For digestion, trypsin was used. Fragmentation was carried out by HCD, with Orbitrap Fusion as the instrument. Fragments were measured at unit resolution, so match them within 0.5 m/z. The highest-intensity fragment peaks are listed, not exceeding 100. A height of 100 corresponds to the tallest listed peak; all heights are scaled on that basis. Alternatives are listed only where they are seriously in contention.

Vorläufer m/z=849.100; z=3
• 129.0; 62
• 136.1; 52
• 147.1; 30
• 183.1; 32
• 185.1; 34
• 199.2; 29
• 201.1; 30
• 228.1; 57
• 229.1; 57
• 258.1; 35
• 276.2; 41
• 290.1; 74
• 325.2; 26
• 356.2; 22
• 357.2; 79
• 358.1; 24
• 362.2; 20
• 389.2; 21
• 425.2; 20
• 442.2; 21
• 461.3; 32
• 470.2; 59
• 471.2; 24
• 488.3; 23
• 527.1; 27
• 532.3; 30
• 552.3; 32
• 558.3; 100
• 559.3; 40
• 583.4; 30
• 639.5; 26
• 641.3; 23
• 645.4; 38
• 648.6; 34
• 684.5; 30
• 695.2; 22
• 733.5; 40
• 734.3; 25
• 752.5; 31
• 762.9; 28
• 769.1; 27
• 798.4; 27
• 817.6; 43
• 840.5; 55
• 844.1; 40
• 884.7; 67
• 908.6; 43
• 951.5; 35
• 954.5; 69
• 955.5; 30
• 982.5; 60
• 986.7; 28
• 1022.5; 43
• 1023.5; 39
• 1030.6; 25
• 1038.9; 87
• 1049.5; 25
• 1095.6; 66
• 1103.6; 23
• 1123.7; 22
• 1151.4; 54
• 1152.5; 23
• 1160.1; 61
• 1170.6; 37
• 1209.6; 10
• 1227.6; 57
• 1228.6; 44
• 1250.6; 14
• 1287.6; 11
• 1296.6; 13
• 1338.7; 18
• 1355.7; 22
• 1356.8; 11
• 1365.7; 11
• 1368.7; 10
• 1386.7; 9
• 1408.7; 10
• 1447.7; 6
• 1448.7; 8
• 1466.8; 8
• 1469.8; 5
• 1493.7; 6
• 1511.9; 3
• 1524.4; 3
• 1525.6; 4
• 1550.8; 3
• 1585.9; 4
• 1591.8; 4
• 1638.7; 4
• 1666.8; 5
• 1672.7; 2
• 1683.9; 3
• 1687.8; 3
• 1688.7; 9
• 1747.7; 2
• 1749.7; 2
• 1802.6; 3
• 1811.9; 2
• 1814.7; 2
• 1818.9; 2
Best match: GAVEIIFKGHQDVEAAQAEYVE(+14.02)K (confidence 0.65); GAVEIIFKGHQDVEAAQAE(+14.02)YVEK (confidence 0.05); another sequence or form (confidence 0.30)
The site of the modification is ambiguous.
Precursor neutral mass: 2544.278 Da
What each peak is for the leading candidate: 129.0: b2, 136.1: Imm-Y, 147.1: y1, 228.1: b3, 290.1: y2, 357.2: b4, 358.1: b4 isotope, 389.2: y3, 442.2: a5, 470.2: b5, 471.2: b5 isotope, 532.3: b15+++, 552.3: y4, 583.4: b6, 639.5: b12-H2O++, 648.6: b12++, 752.5: y6, 798.4: b15++, 844.1: y15++, 908.6: y16++, 951.5: y8, 982.5: y17++, 1022.5: y9, 1038.9: y18++, 1151.4: y10, 1152.5: y10 isotope, 1209.6: y21++, 1250.6: y11, 1365.7: y12, 1493.7: y13, 1687.8: y15